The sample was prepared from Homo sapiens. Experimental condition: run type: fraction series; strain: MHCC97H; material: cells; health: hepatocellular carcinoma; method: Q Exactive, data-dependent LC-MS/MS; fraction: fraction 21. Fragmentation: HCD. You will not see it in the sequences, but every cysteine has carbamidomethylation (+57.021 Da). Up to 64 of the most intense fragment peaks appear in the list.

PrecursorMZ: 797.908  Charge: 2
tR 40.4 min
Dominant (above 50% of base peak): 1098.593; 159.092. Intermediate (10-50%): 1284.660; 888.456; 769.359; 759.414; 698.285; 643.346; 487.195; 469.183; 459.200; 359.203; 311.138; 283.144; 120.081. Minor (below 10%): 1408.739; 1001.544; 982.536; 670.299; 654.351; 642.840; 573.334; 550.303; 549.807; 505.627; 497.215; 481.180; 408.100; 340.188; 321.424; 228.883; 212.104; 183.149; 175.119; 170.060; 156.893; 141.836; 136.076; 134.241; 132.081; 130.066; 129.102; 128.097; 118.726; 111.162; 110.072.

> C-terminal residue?
Arginine, symbol R.

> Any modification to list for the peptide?
No reportable modification.

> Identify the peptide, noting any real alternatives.
1. YFWPLEWTIPSR | very high, 99%

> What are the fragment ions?
1098.59	y9
159.09	immonium W
283.14	a2
888.46	y7
359.20	y3
311.14	b2
759.41	y6
120.08	immonium F
136.08	immonium Y
642.84	y10++
1001.54	y8
340.19	int(PLE)
573.33	y5
497.22	b3
175.12	y1

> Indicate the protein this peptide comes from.
Thioredoxin reductase 1, cytoplasmic (TXNRD1, Q16881), residues 555 to 566.

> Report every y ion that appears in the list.
y1, y3, y5, y6, y7, y8, y9 and y10.

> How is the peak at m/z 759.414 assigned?
Ion: y6. m/z: 759.414. Corresponds to the last 6 residues (WTIPSR), charge 1+.

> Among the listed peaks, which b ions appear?
b2 and b3.